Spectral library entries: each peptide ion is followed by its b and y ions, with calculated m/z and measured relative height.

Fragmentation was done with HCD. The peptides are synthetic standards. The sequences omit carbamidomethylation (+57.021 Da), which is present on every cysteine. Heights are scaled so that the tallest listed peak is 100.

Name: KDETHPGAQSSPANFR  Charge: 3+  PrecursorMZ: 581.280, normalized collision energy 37
1131.5542 49.0 [y11]
1034.5013 28.0 [y10]
977.4799 15.0 [y9]
964.4483 1.0 [b9]
906.4428 25.0 [y8]
836.3897 10.0 [b8]
807.3688 14.0 [y15++]
778.3842 68.0 [y7]
765.3526 2.0 [b7]
749.8553 2.0 [y14++]
691.3522 41.0 [y6]
685.3340 2.0 [y13++]
634.8102 4.0 [y12++]
611.2784 50.0 [b5]
604.3202 100.0 [y5]
566.2807 38.0 [y11++]
526.2438 3.0 [b10++]
507.2674 20.0 [y4]
482.7278 8.0 [b9++]
474.2195 9.0 [b4]
436.2303 11.0 [y3]
418.6985 13.0 [b8++]
383.1799 18.0 [b7++]
373.1718 3.0 [b3]
354.6692 2.0 [b6++]
346.1797 2.0 [y6++]
322.1874 6.0 [y2]
306.1428 3.0 [b5++]
302.6637 22.0 [y5++]
244.1292 5.0 [b2]
175.1190 12.0 [y1]

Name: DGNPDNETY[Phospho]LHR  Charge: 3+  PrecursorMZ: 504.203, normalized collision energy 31
1127.4518 16.0 [y8]
1012.4248 20.0 [y7]
898.3818 6.0 [y6]
769.3393 31.0 [y5]
668.2916 20.0 [y4]
612.7559 100.0 [y9++]
564.2295 17.0 [y8++]
506.7160 14.0 [y7++]
449.6946 4.0 [y6++]
425.2619 13.0 [y3]
385.1733 6.0 [y5++]
312.1779 14.0 [y2]
287.0986 8.0 [b3]
213.1346 1.0 [y3++]
175.1190 14.0 [y1]
173.0557 19.0 [b2]

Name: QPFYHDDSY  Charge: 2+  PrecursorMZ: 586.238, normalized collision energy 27
1043.4105 3.0 [y8]
990.3952 3.0 [b8]
946.3577 18.0 [y7]
799.2893 15.0 [y6]
788.3362 2.0 [b6]
636.2260 16.0 [y5]
522.2089 8.0 [y8++]
499.1671 2.0 [y4]
495.7012 9.0 [b8++]
473.6825 4.0 [y7++]
384.1401 2.0 [y3]
269.1132 37.0 [y2]
182.0812 100.0 [y1]

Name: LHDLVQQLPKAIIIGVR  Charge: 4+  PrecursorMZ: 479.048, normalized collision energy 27
966.6459 5.0 [y9]
947.5309 29.0 [b8]
834.4468 14.0 [b7]
741.4981 6.0 [y7]
735.4456 16.0 [b13++]
706.3882 7.0 [b6]
678.9036 49.0 [b12++]
670.4610 2.0 [y6]
668.4272 3.0 [y12++]
622.3615 69.0 [b11++]
604.3979 8.0 [y11++]
586.8430 3.0 [b10++]
578.3297 19.0 [b5]
557.3770 15.0 [y5]
540.3686 9.0 [y10++]
483.8266 24.0 [y9++]
479.2613 46.0 [b4]
474.2691 3.0 [b8++]
444.2929 84.0 [y4]
435.3002 4.0 [y8++]
417.7271 3.0 [b7++]
366.1772 10.0 [b3]
353.6978 4.0 [b6++]
331.2088 100.0 [y3]
279.1921 2.0 [y5++]
274.1874 6.0 [y2]
251.1503 11.0 [b2]
222.6501 13.0 [y4++]
175.1190 13.0 [y1]

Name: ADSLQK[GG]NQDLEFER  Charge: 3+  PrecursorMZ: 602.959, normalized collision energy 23
1292.6229 2.0 [y9]
1114.5123 7.0 [b9]
1050.4851 13.0 [y8]
936.4421 18.0 [y7]
871.4268 10.0 [b7]
868.4159 24.0 [y13++]
810.9025 99.0 [y12++]
808.3835 80.0 [y6]
767.3864 35.0 [y11++]
757.3839 22.0 [b6]
710.8444 70.0 [y10++]
693.3566 68.0 [y5]
678.8231 7.0 [b11++]
646.8151 73.0 [y9++]
614.3018 10.0 [b10++]
580.2725 100.0 [y4]
557.7598 28.0 [b9++]
525.7462 23.0 [y8++]
515.2460 22.0 [b5]
500.2463 18.0 [b8++]
468.7247 14.0 [y7++]
451.2299 57.0 [y3]
436.2170 7.0 [b7++]
404.6954 2.0 [y6++]
387.1874 18.0 [b4]
347.1819 9.0 [y5++]
304.1616 9.0 [y2]
290.6399 2.0 [y4++]
274.1034 32.0 [b3]
187.0713 45.0 [b2]
175.1190 10.0 [y1]

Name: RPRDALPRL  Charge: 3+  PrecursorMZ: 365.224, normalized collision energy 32
684.4039 14.0 [y6]
569.3770 36.0 [y5]
498.3398 14.0 [y4]
469.2825 59.0 [y8++]
420.7561 3.0 [y7++]
403.7352 10.0 [b7++]
385.2558 100.0 [y3]
355.2088 50.0 [b6++]
298.6668 23.0 [b5++]
288.2030 5.0 [y2]
263.1483 74.0 [b4++]
254.1611 36.0 [b2]
205.6348 16.0 [b3++]
193.1315 4.0 [y3++]
132.1019 17.0 [y1]